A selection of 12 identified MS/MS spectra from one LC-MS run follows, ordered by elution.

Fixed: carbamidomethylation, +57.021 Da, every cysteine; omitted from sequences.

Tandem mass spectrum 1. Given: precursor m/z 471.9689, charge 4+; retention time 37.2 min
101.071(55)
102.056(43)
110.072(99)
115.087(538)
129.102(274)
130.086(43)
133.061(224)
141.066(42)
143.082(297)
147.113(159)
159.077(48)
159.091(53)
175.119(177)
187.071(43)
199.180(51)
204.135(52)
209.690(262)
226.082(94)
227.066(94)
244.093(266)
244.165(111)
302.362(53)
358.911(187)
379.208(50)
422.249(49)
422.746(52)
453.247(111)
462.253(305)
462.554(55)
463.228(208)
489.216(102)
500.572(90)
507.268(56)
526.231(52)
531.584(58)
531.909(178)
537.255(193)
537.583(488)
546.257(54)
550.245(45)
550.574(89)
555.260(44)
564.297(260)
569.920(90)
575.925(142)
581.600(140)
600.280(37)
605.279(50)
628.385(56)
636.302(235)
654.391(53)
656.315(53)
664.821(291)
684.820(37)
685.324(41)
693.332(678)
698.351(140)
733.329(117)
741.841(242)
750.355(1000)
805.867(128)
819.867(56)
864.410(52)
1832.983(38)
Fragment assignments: y1 +R 175.119, y3 +GF 379.208, y4 +Q 507.268, y7 +NWG 864.410, y12++ 664.821, y13++ +G 693.332, y13+++ 462.554, y14+++ +N 500.572, y16+++ +DQ 581.600, y17+++ +A 605.279, b2 +AA 143.082, y13-NH3++ 684.820, y14-NH3++ 741.841, y15-NH3++ 805.867, a2 115.087, int. AD-CO 159.077, int. AD 187.071, int. DQ 244.093, Q immonium 101.071, H immonium 110.072, W immonium 159.091, y13-NH3++ isotope 685.324
Proposed peptides: {"AADQNGGGGRHNWGQGFR": "99%"}
Residues the ladder does not order: D3-Q4, G7-H11, N12-G14, G16-F17

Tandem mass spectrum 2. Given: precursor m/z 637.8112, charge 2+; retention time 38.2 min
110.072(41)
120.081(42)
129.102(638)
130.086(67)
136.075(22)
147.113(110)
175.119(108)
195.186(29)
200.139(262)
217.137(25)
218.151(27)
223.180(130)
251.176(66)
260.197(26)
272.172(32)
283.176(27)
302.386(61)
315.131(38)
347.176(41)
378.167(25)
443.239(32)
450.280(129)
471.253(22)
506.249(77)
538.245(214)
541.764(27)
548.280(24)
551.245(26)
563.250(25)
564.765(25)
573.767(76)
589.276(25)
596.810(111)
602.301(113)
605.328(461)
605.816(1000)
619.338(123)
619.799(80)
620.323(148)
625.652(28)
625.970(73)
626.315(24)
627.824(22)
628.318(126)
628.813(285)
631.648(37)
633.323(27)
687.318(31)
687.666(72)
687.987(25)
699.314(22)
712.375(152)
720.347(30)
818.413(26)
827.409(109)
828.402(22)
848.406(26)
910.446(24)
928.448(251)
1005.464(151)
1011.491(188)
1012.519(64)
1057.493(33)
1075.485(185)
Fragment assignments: y1 +K 147.113, y3 +RF 450.280, y5 +FD 712.375, y6 +D 827.409, y7 +T 928.448, y8 +M(+15.99) 1075.485, y8++ 538.245, y9++ +K 602.301, b2 +AK 200.139, b3 +M(+15.99) 347.176, b5 +TD 563.250, b9++ 564.765, y1-H2O 129.102, y1-NH3 130.086, y4-NH3 548.280, y7-H2O 910.446, y8-CH4SO 1011.491, y8-H2O 1057.493, y8-CH4SO++ 506.249, b3-CH4SO 283.176, precursor-CH4SO++ 605.816, precursor-H2O++ 628.813, F immonium 120.081
Proposed peptides: {"AKM(+15.99)TDFDRFK": "99%"}
Residues the ladder does not order: F6-D7, R8-F9

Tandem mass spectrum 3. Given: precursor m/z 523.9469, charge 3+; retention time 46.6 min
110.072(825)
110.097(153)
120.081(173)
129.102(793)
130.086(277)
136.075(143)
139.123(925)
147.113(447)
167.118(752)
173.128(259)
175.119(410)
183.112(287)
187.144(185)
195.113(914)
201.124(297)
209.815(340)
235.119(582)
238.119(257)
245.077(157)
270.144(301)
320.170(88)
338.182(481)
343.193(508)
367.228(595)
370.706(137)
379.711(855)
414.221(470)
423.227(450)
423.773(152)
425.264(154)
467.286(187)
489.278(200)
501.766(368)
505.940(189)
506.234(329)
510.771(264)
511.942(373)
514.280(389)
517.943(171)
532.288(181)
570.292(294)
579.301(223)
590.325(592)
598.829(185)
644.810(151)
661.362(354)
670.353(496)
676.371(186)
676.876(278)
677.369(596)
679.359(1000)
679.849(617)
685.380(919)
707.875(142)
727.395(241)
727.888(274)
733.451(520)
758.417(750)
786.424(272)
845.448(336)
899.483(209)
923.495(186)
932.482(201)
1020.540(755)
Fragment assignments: y1 +R 175.119, y3 +HI 425.264, y5 +PY 685.380, y5++ 343.193, y6 +T 786.424, y7 +H 923.495, y8 +P 1020.540, y8++ 510.771, y9++ +H 579.301, y11++ +SL 679.359, y12++ +G 707.875, y8-H2O++ 501.766, y9-H2O++ 570.292, y11-H2O++ 670.353, b2-H2O 195.113, b5-H2O 532.288, precursor-H2O+++ 517.943, int. SLH-H2O 320.170, int. SLH 338.182, H immonium 110.072, Y immonium 136.075
Proposed peptides: {"(+42.01)-LGSLHPHTPYHIR": "99%"}
Residues the ladder does not order: S3-L4, P9-Y10, H11-I12

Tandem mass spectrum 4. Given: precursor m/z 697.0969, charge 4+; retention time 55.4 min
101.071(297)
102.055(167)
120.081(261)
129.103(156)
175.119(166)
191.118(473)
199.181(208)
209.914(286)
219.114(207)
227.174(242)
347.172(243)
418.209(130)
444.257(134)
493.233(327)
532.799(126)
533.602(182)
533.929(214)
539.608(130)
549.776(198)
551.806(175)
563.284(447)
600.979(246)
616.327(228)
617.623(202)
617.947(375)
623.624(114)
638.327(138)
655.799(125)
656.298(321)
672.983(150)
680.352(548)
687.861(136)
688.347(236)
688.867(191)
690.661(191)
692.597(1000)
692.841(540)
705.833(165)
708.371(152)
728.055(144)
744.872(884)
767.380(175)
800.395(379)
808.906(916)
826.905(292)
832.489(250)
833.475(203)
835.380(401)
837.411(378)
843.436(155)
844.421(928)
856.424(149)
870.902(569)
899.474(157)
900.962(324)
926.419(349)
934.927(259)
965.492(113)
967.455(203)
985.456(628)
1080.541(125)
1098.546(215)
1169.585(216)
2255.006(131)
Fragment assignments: y1 +R 175.119, y9++ 551.806, y10++ +E 616.327, y11++ +Q 680.352, y12++ +E 744.872, y13++ +Q 808.906, y13+++ 539.608, y14++ +A 844.421, y14+++ 563.284, y15++ +L 900.962, y15+++ 600.979, y16++ +E 965.492, y21+++ 843.436, b7 856.424, b8 +E 985.456, b8++ 493.233, b9 +L 1098.546, b9++ 549.776, b10 +A 1169.585, y13-NH3++ 800.395, b5-H2O 638.327, b6-H2O 767.380, b8-H2O 967.455, b9-H2O 1080.541, a1 102.055, precursor-H2O++++ 692.597, precursor-NH3++++ 692.841, Q immonium 101.071
Proposed peptides: {"EQERLEAELAQEQESKQRLEGER": "90%"}
Residues the ladder does not order: E1-Q2, E3-A7, S15-E22

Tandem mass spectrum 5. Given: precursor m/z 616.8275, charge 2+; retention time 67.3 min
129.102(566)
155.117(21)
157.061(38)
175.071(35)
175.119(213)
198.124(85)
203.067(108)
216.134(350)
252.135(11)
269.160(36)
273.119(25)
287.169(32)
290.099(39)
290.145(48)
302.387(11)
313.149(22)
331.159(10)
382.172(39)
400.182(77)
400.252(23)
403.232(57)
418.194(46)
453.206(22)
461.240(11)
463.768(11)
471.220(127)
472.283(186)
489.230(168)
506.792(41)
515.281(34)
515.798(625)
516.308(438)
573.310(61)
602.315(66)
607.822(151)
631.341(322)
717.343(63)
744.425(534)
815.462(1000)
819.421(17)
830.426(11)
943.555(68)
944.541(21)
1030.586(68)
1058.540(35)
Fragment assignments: y1 +R 175.119, y2 +D 290.145, y3 +L 403.232, y4 +L 516.308, y5 +D 631.341, y6 +L 744.425, y7 +A 815.462, y8 +K 943.555, y8++ 472.283, y9 +S 1030.586, y9++ 515.798, y10++ +D 573.310, b2 +SD 203.067, b3 +S 290.099, b4 +K 418.194, b5 +A 489.230, b6 +L 602.315, b7 +D 717.343, b8 +L 830.426, b10 +LD 1058.540, y2-NH3 273.119, y8-NH3++ 463.768, y9-H2O++ 506.792, b4-H2O 400.182, b5-H2O 471.220, a2 175.071, precursor-H2O++ 607.822, int. SK-H2O 198.124, int. SK 216.134, int. SKA-H2O 269.160, int. SKA 287.169, int. DSK-H2O 313.149, int. DSK 331.159
Proposed peptides: {"SDSKALDLLDR": "99%"}
Residues the ladder does not order: none

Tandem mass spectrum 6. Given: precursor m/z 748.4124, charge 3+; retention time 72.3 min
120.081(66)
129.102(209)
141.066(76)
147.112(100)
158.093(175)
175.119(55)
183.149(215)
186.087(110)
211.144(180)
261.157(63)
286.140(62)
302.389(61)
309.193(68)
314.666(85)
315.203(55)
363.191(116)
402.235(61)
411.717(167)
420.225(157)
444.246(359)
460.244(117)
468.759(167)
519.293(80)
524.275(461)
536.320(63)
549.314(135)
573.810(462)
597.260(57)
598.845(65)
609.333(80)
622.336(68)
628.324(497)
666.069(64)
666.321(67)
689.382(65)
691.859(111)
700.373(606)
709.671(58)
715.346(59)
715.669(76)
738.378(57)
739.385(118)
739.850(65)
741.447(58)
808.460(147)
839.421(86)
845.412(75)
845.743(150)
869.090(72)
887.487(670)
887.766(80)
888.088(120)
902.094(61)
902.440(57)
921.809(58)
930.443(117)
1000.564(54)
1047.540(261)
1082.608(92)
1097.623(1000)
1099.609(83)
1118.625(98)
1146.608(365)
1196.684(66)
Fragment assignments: y1 +K 147.112, y3 +PA 315.203, y4 +S 402.235, y7 +SSI 689.382, y9 +PT 887.487, y9++ 444.246, y10 +L 1000.564, y11 +P 1097.623, y11++ 549.314, y12 +V 1196.684, y12++ 598.845, y16++ 808.460, b6 628.324, b6++ 314.666, b7++ +P 363.191, b8++ +P 411.717, b9++ +P 460.244, b10 +Q 1047.540, b10++ 524.275, b11 +V 1146.608, b11++ 573.810, b12++ +P 622.336, y1-H2O 129.102, b11-CH4SO 1082.608, int. PL-CO 183.149, int. PL 211.144, int. PTS 286.140, int. PPPQ 420.225, int. PPPQV 519.293
Proposed peptides: {"AGRPVM(+15.99)PPPQVPLPTSSISPAK": "99%"}
Residues the ladder does not order: A1-M6, P14-T15, S16-I18, P20-A21

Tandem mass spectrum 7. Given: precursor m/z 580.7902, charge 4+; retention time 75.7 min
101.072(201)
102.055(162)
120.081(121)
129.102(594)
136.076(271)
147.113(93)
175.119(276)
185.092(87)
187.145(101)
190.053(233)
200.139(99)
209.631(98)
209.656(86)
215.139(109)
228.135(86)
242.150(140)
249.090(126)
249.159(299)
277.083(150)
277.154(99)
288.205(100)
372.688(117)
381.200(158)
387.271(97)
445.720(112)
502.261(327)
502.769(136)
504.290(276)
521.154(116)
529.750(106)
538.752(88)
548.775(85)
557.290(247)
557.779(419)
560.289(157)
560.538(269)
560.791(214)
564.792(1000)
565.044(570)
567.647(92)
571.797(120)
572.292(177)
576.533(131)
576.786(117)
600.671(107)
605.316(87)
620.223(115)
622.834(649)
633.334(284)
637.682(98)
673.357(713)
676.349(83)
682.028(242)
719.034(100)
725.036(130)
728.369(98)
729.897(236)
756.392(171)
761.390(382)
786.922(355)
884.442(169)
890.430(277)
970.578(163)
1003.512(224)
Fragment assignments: y1 +R 175.119, y4 +SNK 504.290, y5 +E 633.334, y6 +Q 761.390, y6++ 381.200, y7 +E 890.430, y7++ 445.720, y8 +L 1003.512, y8++ 502.261, y10++ +LQ 622.834, y11++ +T 673.357, y12++ +L 729.897, y13++ +N 786.922, y14+++ +K 567.647, y15+++ +V 600.671, y17+++ +DE 682.028, y18+++ +E 725.036, b2 +M(+15.99)E 277.083, b4 +DE 521.154, b5 +V 620.223, b9++ 538.752, y6-NH3++ 372.688, y9-H2O++ 557.290, y9-NH3++ 557.779, b9-H2O++ 529.750, a2 249.090, precursor-CH4SO++++ 564.792, precursor-NH3++++ 576.533, int. LT-CO 187.145, int. NL-CO 200.139, int. LT 215.139, int. NL 228.135, int. LQ 242.150, Q immonium 101.072, E immonium 102.055, precursor-CH4SO++++ isotope 565.044, precursor-NH3++++ isotope 576.786
Proposed peptides: {"M(+15.99)EDEVKNLTLQLEQESNKR": "99%"}
Residues the ladder does not order: D3-E4, L10-Q11, S16-K18

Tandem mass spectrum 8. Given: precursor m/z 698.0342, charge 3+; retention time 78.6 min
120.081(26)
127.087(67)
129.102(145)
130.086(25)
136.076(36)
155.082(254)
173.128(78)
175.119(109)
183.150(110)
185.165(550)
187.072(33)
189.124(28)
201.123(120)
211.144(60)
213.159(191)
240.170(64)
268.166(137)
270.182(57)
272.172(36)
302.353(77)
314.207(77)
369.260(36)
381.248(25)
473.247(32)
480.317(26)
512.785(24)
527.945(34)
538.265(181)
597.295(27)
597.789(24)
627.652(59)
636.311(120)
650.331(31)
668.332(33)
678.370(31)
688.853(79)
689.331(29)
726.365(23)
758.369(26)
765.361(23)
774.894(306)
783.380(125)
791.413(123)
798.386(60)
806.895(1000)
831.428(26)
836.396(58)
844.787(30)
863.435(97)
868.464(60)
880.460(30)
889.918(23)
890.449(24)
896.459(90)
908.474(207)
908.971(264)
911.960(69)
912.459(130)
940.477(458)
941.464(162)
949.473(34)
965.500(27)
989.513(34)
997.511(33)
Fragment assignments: y1 +R 175.119, y2 +P 272.172, y4 +SN 473.247, y5 +Y 636.311, y6 +F 783.380, y7 +L 896.459, y8++ +K 512.785, y10++ +QM(+15.99) 650.331, y12++ +SE 758.369, y13++ +P 806.895, y14++ +L 863.435, y15++ +P 911.960, y16++ +G 940.477, b2 +VL 213.159, b3 +G 270.182, b5 +PL 480.317, y12-CH4SO++ 726.365, y13-CH4SO++ 774.894, y13-NH3++ 798.386, y16-CH4SO++ 908.474, a2 185.165, int. GP-CO 127.087, int. GP 155.082, int. PL-CO 183.150, int. PL 211.144, int. LGP 268.166, int. LGPL 381.248, F immonium 120.081, Y immonium 136.076, y16-CH4SO++ isotope 908.971, y15++ isotope 912.459
Proposed peptides: {"VLGPLPSEQM(+15.99)KLFYSNPR": "99%"}
Residues the ladder does not order: V1-L2, S7-E8, Q9-M10, S15-N16

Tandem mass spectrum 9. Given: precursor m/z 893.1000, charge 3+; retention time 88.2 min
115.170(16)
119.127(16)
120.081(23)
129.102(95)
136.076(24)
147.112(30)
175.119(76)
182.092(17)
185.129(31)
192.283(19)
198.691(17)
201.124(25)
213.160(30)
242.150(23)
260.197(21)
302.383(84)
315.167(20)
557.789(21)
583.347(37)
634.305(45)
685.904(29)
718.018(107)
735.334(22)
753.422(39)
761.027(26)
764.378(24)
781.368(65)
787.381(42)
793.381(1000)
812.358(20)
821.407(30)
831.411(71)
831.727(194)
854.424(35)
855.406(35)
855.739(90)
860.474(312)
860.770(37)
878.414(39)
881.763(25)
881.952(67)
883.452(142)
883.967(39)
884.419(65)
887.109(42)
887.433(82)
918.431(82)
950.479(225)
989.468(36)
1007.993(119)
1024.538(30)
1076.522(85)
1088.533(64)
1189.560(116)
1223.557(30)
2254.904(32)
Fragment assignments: y1 +R 175.119, y8++ 557.789, y13++ 831.411, y14++ +T 881.952, y15++ +H 950.479, y16++ +D 1007.993, y17++ +H 1076.522, y19++ +PE 1189.560, y19+++ 793.381, y20+++ +D 831.727, y21+++ +A 855.406, b2 +IA 185.129, y5-NH3 764.378, precursor-H2O+++ 887.109, precursor-NH3+++ 887.433, F immonium 120.081, Y immonium 136.076, y21+++ isotope 855.739
Proposed peptides: {"IADPEHDHTGFLTEYVATRWYR": "90%"}
Residues the ladder does not order: P4-E5, G10-E14, Y15-Y21

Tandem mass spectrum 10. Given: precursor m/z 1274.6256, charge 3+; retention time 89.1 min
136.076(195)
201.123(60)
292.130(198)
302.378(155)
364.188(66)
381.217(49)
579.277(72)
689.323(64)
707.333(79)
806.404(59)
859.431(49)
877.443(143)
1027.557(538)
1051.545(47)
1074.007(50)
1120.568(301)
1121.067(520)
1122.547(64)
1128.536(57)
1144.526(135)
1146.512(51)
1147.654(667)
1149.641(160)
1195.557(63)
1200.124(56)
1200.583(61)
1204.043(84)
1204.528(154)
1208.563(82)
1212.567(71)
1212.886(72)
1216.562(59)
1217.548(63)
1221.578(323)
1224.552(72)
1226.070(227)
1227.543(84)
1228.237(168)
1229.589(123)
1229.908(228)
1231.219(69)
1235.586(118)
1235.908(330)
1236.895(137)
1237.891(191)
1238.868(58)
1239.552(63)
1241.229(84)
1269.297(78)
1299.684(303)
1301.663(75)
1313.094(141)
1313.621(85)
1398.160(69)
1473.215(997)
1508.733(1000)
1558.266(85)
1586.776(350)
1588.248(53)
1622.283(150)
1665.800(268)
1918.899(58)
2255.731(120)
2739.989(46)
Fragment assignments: y9 1027.557, y27++ 1473.215, y28++ +A 1508.733, y29++ +V 1558.266, y30++ +G 1586.776, y31++ +A 1622.283, y32++ +S 1665.800, b2 +SL 201.123, b3 +Y 364.188, b5 +QS 579.277, b7 +AG 707.333, b8 +V 806.404, b9 +A 877.443, b27++ 1398.160, b7-H2O 689.323, b9-H2O 859.431, Y immonium 136.076
Proposed peptides: {"SLYQSAGVAPESFEYIEAHGTGTKVGDPQELNGITR": "90%"}
Residues the ladder does not order: S1-L2, P10-D27, P28-R36

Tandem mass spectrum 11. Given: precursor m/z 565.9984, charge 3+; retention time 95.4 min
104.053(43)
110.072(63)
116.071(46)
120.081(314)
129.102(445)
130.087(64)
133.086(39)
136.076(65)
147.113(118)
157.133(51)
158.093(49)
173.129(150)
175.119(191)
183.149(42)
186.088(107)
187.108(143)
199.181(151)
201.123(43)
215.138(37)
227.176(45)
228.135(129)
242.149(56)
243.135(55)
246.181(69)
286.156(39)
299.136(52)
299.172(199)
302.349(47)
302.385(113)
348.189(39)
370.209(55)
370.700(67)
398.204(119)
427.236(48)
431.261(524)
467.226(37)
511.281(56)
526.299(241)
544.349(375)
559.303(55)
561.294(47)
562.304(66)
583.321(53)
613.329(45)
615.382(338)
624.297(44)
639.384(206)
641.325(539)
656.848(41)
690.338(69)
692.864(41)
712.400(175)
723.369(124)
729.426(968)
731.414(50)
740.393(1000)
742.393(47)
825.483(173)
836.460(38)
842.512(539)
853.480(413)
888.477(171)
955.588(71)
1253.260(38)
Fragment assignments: y1 +K 147.113, y2 +V 246.181, y4 +GQ 431.261, y5 +L 544.349, y6 +A 615.382, y7 +N 729.426, y8 +I 842.512, y9 +L 955.588, b6 641.325, b7 +V 740.393, b7++ 370.700, b8 +L 853.480, y1-H2O 129.102, y1-NH3 130.087, y7-NH3 712.400, y8-NH3 825.483, b6-NH3 624.297, b7-NH3 723.369, b8-NH3 836.460, a2 187.108, a6 613.329, int. NA-CO 158.093, int. NA 186.088, int. LI-CO 199.181, int. LI 227.176, int. IN 228.135, int. ALG 242.149, int. PSN 299.136, int. INA 299.172, int. ALGQ 370.209, int. PSNV 398.204
Proposed peptides: {"DVKPSNVLINALGQVK via the M+1 peak": "90%"}
Residues the ladder does not order: D1-N6, G13-Q14

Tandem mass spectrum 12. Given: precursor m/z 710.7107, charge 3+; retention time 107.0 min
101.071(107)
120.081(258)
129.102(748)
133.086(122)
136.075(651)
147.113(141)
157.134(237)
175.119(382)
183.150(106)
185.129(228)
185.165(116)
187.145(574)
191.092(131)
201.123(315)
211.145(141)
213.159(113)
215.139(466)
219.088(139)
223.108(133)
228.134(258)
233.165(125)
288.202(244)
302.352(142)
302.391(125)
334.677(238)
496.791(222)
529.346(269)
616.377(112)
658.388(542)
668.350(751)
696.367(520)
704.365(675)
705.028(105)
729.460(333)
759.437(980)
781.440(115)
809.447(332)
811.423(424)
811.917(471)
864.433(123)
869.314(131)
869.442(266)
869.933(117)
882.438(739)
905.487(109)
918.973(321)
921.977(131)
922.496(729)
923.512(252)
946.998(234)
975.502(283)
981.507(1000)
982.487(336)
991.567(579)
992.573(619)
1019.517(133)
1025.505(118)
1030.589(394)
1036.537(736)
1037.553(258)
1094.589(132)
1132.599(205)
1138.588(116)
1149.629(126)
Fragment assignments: y1 +R 175.119, y2 +L 288.202, y4 +QL 529.346, y5 +E 658.388, y6 +T 759.437, y7 +Y 922.496, y8 +N 1036.537, y9 +I 1149.629, b8 882.438, b9 +V 981.507, b10 +I 1094.589, b16++ 921.977, y8-NH3 1019.517, y9-NH3 1132.599, b8-H2O 864.433, int. VI-CO 185.165, int. VI 213.159, int. IN 228.134, Q immonium 101.071, F immonium 120.081, Y immonium 136.075
Proposed peptides: {"YGAFKESVVINYTEQLLR": "99%"}
Residues the ladder does not order: Y1-V8, Q15-L16

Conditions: Taxonomy: Homo sapiens. Sample details: material: cultured breast cancer cells. The enzyme used for digestion was trypsin. Which fragmentation method? HCD.